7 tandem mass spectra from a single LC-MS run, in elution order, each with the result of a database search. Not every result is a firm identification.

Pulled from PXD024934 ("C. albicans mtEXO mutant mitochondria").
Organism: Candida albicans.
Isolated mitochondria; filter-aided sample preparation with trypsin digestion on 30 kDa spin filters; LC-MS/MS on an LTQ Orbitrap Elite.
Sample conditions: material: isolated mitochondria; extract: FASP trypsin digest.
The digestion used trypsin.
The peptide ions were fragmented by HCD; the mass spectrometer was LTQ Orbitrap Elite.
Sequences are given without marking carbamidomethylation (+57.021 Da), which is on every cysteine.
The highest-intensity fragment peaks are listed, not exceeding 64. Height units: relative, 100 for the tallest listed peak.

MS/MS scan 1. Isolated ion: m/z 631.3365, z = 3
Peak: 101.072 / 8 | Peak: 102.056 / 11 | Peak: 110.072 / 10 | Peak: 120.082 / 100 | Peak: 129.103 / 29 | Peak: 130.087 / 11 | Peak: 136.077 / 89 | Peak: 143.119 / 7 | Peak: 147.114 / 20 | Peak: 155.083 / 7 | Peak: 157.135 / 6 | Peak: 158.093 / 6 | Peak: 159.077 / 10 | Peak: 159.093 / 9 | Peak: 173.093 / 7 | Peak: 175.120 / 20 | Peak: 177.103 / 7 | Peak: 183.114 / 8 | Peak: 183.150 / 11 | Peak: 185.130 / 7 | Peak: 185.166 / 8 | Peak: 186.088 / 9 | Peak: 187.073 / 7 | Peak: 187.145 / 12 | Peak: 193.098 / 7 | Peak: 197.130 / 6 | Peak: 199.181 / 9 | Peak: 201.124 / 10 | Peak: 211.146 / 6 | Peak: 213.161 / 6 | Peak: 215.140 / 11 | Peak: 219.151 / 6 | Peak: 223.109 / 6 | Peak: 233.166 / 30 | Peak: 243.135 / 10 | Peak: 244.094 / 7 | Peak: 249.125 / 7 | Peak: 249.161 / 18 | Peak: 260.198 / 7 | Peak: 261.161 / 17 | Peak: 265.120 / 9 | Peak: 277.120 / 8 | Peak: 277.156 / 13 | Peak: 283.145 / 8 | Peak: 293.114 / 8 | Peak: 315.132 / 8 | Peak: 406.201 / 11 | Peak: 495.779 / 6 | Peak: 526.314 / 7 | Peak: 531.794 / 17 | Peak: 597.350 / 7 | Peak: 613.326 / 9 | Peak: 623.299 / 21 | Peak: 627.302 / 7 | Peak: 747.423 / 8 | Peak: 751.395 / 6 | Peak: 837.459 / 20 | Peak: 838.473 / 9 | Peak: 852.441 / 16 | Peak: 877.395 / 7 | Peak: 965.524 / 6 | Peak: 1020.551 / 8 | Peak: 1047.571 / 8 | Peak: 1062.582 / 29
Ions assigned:
ion	m/z
y1	175.120
y5	623.299
y6	751.395
y7	852.441
y8	965.524
y9	1062.582
y9^2+	531.794
y10^2+	613.326
b2	261.161
y1-NH3	158.093
a2	233.166
internal-PG	155.083
internal-PI-CO	183.150
internal-IT-CO	187.145
internal-IT-H2O	197.130
internal-PI	211.146
internal-IT	215.140
internal-LE	243.135
internal-YL-CO	249.161
internal-EY-CO	265.120
internal-YL	277.156
internal-EY	293.114
internal-YLE	406.201
immonium E	102.056
immonium F	120.082
immonium Y	136.077
Assignment: IFYLEYPITKPGMYR selected as M+1 99%
Mods: none | Observed mass: 1890.988 Da (M+1 peak)

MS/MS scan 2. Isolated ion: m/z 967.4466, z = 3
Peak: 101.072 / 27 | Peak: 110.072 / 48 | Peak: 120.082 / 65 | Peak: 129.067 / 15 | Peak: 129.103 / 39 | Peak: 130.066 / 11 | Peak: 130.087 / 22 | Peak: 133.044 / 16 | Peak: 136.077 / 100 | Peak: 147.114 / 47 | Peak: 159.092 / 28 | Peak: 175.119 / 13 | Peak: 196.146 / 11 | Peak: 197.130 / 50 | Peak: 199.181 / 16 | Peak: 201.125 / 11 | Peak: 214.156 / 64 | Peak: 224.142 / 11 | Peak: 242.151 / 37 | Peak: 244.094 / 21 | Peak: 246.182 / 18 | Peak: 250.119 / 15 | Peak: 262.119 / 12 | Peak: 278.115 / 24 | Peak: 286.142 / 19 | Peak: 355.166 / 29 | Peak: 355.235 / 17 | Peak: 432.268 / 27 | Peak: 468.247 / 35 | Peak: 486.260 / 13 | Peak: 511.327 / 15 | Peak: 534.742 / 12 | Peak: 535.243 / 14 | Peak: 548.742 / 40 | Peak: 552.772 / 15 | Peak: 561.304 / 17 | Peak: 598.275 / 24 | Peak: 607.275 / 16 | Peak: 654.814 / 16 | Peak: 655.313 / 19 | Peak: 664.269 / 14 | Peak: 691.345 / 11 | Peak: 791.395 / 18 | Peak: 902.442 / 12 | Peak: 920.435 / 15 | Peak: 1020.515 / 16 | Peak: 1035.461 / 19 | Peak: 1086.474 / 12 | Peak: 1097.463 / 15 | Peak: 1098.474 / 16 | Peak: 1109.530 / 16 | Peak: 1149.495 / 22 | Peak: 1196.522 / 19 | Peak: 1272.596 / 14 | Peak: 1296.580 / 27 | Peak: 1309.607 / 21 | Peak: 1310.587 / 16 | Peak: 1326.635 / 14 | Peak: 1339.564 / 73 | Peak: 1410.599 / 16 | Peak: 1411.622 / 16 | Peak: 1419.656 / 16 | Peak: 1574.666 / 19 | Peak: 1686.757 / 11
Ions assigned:
ion	m/z
y1	147.114
y2	246.182
y3	432.268
y4	561.304
y6	791.395
y7	920.435
y8	1035.461
y9	1149.495
y10	1296.580
y11	1410.599
y13	1686.757
b2	242.151
b3	355.235
b10^2+	607.275
b11	1326.635
y1-H2O	129.103
y1-NH3	130.087
y7-H2O	902.442
b2-H2O	224.142
b9-NH3	1097.463
b9-H2O^2+	548.742
b10-NH3	1196.522
b10-H2O^2+	598.275
b11-NH3	1309.607
b11-H2O^2+	654.814
b11-NH3^2+	655.313
a1	101.072
a2	214.156
internal-YN-CO	250.119
internal-NF	262.119
internal-YN	278.115
immonium H	110.072
immonium F	120.082
immonium C(cam)	133.044
immonium Y	136.077
immonium W	159.092
b9-NH3 M+1	1098.474
Assignment: QLLCNTSHCVLYNFNDETEEWVK selected as M+1 90%; alternatively QLLCNTSHCVLYN(deam)FNDETEEWVK 5%
Mods: only the fixed ones | Observed mass: 2899.318 Da (M+1 peak)

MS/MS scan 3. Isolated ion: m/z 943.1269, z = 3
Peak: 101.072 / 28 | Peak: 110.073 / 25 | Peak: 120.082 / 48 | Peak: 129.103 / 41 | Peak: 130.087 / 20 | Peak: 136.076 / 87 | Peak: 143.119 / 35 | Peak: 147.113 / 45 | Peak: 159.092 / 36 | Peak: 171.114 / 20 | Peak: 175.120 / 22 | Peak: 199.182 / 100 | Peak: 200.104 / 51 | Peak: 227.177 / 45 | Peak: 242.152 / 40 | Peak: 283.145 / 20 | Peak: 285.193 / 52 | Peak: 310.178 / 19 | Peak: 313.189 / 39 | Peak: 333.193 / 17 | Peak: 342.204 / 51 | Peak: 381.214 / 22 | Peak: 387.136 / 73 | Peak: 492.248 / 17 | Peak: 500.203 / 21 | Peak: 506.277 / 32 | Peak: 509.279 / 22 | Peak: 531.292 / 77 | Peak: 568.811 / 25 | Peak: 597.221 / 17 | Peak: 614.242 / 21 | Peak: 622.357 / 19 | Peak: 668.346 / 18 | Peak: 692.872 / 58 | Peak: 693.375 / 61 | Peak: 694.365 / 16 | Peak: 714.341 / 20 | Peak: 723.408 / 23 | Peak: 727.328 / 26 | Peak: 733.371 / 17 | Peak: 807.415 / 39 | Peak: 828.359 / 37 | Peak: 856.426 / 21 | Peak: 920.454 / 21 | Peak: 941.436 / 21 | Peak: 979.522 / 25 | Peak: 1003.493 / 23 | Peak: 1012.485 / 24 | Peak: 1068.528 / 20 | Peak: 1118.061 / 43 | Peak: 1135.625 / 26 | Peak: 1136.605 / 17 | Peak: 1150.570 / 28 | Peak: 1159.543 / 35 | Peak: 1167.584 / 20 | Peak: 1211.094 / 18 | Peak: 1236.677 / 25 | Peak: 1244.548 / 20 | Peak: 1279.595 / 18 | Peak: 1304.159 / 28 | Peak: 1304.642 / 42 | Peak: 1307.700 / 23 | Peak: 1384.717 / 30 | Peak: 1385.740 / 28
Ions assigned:
ion	m/z
y1	175.120
y5	531.292
y6	668.346
y8	856.426
y9	1003.493
y10	1150.570
b3	200.104
b4	313.189
a4	285.193
internal-AGI	242.152
internal-YLNT	492.248
immonium Q	101.072
immonium H	110.073
immonium F	120.082
immonium Y	136.076
immonium W	159.092
Assignment: AAGIVSQEGGYLNTWEFFSTHPATSR selected as M+1 85%
Mods: none | Observed mass: 2826.359 Da (M+1 peak)

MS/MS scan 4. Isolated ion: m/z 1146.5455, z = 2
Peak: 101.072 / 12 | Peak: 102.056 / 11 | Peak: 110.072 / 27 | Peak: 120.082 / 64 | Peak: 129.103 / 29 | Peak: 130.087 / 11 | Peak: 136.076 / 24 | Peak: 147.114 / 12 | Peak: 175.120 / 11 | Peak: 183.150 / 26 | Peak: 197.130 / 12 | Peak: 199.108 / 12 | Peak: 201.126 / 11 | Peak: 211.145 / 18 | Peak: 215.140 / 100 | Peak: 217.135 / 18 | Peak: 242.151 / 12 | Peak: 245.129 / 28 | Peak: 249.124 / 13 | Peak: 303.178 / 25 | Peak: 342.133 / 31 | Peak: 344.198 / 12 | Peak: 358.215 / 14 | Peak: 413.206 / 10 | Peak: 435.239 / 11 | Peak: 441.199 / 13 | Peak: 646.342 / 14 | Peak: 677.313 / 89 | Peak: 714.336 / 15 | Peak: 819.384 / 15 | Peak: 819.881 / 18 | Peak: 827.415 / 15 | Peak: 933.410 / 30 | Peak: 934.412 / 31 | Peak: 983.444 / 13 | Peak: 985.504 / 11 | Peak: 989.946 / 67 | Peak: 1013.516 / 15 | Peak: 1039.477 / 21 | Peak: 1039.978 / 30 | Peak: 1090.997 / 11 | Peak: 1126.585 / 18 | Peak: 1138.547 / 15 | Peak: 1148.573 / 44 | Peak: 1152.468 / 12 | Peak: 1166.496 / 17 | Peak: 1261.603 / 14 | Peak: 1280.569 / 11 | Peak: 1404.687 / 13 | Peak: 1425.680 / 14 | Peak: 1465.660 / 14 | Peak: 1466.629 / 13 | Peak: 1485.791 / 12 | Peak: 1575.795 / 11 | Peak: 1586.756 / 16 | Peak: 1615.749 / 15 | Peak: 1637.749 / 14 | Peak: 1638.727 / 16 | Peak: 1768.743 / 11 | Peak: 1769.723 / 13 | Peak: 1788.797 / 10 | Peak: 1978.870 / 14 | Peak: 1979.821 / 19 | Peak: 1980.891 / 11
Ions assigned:
ion	m/z
y2	215.140
y6	677.313
y10	1166.496
y12	1465.660
b2	211.145
b3	358.215
b7	827.415
b8	1013.516
b9	1126.585
b13	1615.749
b16	1978.870
b16^2+	989.946
b17^2+	1039.477
y2-H2O	197.130
a2	183.150
a8	985.504
internal-PF-CO	217.135
internal-PF	245.129
internal-DPE	342.133
internal-PFFGQH	714.336
immonium Q	101.072
immonium E	102.056
immonium H	110.072
immonium F	120.082
immonium Y	136.076
b17^2+ M+1	1039.978
Assignment: IPFFGQHWIYNPDPEDVPV with a sodium ion in place of a proton (+21.982 Da) (unlocalised) 40%
Observed mass: 2291.076 Da

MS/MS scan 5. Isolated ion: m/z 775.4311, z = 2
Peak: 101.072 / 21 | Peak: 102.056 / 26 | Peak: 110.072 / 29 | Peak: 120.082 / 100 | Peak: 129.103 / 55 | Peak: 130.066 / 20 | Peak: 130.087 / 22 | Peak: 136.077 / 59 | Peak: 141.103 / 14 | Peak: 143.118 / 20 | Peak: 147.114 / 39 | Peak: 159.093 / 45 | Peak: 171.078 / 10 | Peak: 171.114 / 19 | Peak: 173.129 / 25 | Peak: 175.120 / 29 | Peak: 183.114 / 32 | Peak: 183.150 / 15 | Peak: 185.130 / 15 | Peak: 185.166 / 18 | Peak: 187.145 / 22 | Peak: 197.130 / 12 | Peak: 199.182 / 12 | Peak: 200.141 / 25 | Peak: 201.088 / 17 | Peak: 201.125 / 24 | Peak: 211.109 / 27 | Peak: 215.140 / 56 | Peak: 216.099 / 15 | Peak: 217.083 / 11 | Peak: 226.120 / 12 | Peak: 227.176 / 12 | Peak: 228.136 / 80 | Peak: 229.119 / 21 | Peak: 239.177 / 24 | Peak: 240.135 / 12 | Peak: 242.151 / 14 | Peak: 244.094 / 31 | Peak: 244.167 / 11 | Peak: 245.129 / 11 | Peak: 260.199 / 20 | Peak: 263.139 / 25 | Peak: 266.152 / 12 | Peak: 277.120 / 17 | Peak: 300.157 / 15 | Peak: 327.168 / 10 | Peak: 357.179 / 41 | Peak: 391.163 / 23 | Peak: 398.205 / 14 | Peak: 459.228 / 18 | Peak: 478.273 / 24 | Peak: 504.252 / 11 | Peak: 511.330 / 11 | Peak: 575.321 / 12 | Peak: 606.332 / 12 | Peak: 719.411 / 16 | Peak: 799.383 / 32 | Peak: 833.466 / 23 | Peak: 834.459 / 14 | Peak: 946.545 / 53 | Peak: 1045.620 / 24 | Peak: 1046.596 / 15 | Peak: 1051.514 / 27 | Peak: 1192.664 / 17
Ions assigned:
ion	m/z
y1	147.114
y2	260.199
y4	478.273
y5	606.332
y6	719.411
y7	833.466
y8	946.545
y9	1045.620
b2	228.136
b3	357.179
b4	504.252
y1-H2O	129.103
y1-NH3	130.087
b2-NH3	211.109
a2	200.141
internal-NEF	391.163
immonium Q	101.072
immonium E	102.056
immonium F	120.082
Assignment: LNEFVLNLQSMLK selected as M+1 99%
Mods: none | Observed mass: 1548.848 Da (M+1 peak)

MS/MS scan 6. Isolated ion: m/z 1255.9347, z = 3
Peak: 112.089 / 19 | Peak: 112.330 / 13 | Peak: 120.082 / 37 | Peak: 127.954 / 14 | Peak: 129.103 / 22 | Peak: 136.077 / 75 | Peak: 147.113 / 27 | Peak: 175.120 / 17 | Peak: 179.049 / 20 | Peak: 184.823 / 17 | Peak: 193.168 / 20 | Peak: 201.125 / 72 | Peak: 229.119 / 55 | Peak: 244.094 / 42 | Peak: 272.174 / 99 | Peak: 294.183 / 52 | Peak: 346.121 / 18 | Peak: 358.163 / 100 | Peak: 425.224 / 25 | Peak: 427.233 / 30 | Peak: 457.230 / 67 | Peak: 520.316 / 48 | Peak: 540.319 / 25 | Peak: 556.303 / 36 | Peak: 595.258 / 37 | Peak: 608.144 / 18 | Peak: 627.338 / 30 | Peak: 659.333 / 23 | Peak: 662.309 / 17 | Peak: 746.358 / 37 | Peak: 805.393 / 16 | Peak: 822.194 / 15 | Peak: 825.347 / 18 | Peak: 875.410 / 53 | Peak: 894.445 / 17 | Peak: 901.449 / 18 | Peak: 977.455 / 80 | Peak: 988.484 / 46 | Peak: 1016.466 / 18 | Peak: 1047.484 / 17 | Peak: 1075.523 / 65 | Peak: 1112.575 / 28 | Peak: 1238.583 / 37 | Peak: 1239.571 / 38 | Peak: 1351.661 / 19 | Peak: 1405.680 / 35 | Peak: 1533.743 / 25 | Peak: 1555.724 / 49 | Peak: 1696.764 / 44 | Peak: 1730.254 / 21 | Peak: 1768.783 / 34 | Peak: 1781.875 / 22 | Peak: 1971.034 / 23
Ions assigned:
ion	m/z
y1	175.120
y2	272.174
y5	659.333
y6	746.358
y7	875.410
y8	988.484
y9	1075.523
y10	1238.583
y11	1351.661
y14	1696.764
b9	901.449
internal-DIDI	457.230
immonium F	120.082
immonium Y	136.077
Assignment: QTGLSVSDIDIYEINEAFAGQCLYSIESCNIPR selected as M+3 85%
Mods: only the fixed ones | Observed mass: 3764.782 Da (M+3 peak)

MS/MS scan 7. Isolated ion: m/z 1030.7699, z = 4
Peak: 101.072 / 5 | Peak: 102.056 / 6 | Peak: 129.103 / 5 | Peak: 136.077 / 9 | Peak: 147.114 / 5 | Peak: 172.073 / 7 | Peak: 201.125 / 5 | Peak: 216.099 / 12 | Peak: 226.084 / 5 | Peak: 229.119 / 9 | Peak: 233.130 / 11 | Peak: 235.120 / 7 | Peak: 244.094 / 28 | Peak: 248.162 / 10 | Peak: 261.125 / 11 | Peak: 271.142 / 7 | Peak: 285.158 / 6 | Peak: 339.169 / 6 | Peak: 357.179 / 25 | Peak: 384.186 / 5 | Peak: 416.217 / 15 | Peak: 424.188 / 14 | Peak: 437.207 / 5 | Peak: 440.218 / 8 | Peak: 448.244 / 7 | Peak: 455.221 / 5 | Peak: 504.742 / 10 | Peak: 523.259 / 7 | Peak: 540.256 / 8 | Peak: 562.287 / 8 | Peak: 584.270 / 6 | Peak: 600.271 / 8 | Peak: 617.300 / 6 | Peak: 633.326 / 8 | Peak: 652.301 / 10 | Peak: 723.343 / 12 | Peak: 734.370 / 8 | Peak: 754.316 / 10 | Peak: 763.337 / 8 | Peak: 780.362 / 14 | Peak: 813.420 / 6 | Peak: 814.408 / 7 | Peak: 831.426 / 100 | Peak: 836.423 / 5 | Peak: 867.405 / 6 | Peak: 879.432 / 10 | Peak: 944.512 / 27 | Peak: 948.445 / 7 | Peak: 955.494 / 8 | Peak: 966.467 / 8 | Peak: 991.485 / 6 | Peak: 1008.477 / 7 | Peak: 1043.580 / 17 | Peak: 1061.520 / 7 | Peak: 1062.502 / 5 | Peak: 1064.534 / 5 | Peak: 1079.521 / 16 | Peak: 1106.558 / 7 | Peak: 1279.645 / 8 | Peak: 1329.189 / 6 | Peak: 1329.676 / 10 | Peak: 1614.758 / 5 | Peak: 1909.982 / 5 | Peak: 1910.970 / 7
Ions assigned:
ion	m/z
y1	147.114
y2	248.162
y4	448.244
y5	562.287
y6	633.326
y7	734.370
y8	831.426
y8^2+	416.217
y9	944.512
y10	1043.580
y17	1909.982
y17^2+	955.494
y23^2+	1279.645
b2	244.094
b3	357.179
b5	617.300
b6	780.362
b7	879.432
b8	1008.477
b9	1079.521
y1-H2O	129.103
y8-H2O	813.420
y8-NH3	814.408
b2-H2O	226.084
b3-H2O	339.169
b4-NH3	437.207
b5-NH3	600.271
b6-NH3	763.337
a1	101.072
a2	216.099
internal-GN	172.073
internal-DL-CO	201.125
internal-DL	229.119
internal-PY-CO	233.130
internal-PH	235.120
internal-PY	261.125
internal-GNV	271.142
internal-LGN	285.158
internal-PYY	424.188
internal-PYYV	523.259
internal-PTANAE	584.270
internal-PYYVE	652.301
internal-PYYVEA	723.343
internal-PHEFNE	754.316
immonium E	102.056
immonium Y	136.077
y17 M+1	1910.970
Assignment: QDLPYYVEALGNVVSNTQFAPHEFNEIVLPTANAETK selected as M+1 90%; alternatively QDLPYYVEALGN(deam)VVSNTQFAPHEFNEIVLPTANAETK 5%
Mods: none | Observed mass: 4119.050 Da (M+1 peak)